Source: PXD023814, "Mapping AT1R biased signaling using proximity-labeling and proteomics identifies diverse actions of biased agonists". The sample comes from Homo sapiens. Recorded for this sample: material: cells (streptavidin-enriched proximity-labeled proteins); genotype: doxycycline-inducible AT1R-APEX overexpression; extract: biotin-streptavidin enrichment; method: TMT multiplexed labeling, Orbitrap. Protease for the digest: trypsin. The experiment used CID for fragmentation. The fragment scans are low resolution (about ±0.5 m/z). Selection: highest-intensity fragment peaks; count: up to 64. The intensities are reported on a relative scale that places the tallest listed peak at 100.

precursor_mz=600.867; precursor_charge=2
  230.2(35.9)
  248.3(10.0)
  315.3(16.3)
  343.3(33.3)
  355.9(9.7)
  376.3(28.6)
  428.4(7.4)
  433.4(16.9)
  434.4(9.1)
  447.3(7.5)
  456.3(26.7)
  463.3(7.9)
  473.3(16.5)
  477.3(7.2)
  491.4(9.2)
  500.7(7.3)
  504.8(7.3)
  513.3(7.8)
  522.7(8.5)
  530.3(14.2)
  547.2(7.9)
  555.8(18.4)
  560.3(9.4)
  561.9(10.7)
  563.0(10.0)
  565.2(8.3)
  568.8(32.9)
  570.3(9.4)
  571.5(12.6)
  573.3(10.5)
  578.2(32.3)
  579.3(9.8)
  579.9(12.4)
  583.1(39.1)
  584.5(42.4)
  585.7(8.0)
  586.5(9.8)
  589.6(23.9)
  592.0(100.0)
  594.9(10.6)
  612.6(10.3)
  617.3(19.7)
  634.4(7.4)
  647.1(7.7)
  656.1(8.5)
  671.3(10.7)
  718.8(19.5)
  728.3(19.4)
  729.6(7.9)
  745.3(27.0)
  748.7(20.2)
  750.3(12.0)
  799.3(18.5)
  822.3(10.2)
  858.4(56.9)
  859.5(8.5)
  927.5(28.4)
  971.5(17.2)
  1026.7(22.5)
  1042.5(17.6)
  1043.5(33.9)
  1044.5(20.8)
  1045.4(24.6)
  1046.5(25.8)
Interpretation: [+229.1629]-LLQSGAQVR
Assignment confidence: confident, 99%
Mods: a TMT 6/10/11-plex tag on the N-terminus; Monoisotopic mass: 1199.7189 Da; Intensity explained: 41%; Specificity: one end was not made by the enzyme
Ions assigned:
  230.2(35.9) <unknown>
  248.3(10.0) <unknown>
  315.3(16.3) <a1>
  343.3(33.3) <b1>
  355.9(9.7) <unknown>
  376.3(28.6) <unknown>
  428.4(7.4) <a2>
  433.4(16.9) <unknown>
  434.4(9.1) <unknown>
  447.3(7.5) <unknown>
  456.3(26.7) <b2>
  463.3(7.9) <unknown>
  473.3(16.5) <y4>
  477.3(7.2) <unknown>
  491.4(9.2) <unknown>
  500.7(7.3) <unknown>
  504.8(7.3) <unknown>
  513.3(7.8) <y5-NH3>
  522.7(8.5) <unknown>
  530.3(14.2) <y5>
  547.2(7.9) <unknown>
  555.8(18.4) <unknown>
  560.3(9.4) <unknown>
  561.9(10.7) <unknown>
  563.0(10.0) <unknown>
  565.2(8.3) <unknown>
  568.8(32.9) <unknown>
  570.3(9.4) <unknown>
  571.5(12.6) <unknown>
  573.3(10.5) <unknown>
  578.2(32.3) <unknown>
  579.3(9.8) <unknown>
  579.9(12.4) <unknown>
  583.1(39.1) <unknown>
  584.5(42.4) <b3>
  585.7(8.0) <unknown>
  586.5(9.8) <unknown>
  589.6(23.9) <unknown>
  592.0(100.0) <precursor-H2O++>
  594.9(10.6) <unknown>
  612.6(10.3) <unknown>
  617.3(19.7) <y6>
  634.4(7.4) <unknown>
  647.1(7.7) <unknown>
  656.1(8.5) <unknown>
  671.3(10.7) <b4>
  718.8(19.5) <unknown>
  728.3(19.4) <b5 or y7-NH3>
  729.6(7.9) <unknown>
  745.3(27.0) <y7>
  748.7(20.2) <unknown>
  750.3(12.0) <unknown>
  799.3(18.5) <b6>
  822.3(10.2) <unknown>
  858.4(56.9) <y8>
  859.5(8.5) <y8 13C>
  927.5(28.4) <b7>
  971.5(17.2) <unknown>
  1026.7(22.5) <b8>
  1042.5(17.6) <unknown>
  1043.5(33.9) <unknown>
  1044.5(20.8) <unknown>
  1045.4(24.6) <unknown>
  1046.5(25.8) <unknown>